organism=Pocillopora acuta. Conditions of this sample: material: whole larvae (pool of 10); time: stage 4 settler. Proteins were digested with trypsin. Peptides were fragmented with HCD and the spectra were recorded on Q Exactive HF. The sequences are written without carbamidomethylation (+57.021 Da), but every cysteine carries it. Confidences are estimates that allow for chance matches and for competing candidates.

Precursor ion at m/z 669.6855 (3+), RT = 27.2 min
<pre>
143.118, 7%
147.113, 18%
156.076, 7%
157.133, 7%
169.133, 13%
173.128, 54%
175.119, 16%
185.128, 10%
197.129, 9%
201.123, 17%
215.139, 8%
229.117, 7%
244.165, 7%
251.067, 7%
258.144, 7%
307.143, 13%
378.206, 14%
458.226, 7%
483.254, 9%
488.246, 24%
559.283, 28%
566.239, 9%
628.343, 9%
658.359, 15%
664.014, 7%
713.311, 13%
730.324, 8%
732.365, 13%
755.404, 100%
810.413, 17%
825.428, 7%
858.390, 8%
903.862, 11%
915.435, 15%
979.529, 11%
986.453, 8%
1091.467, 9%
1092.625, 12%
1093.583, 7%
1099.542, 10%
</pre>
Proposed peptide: RSDLEEQQLHLNVGLQK
P(correct): 0.90
Mods: none | Precursor mass error: -9.9 ppm | Matched intensity: 19% | Neutral mass: 2006.035 Da | Order taken from the database: R1-E6, H10-N12, V13-G14, L15-Q16
Peaks accounted for:
ion	m/z
y1	147.113
b6	730.324
b7	858.390
b8	986.453
b9	1099.542
b12++	732.365
b14++	810.413
y2-NH3	258.144
b6-NH3	713.311
parent-NH3+++	664.014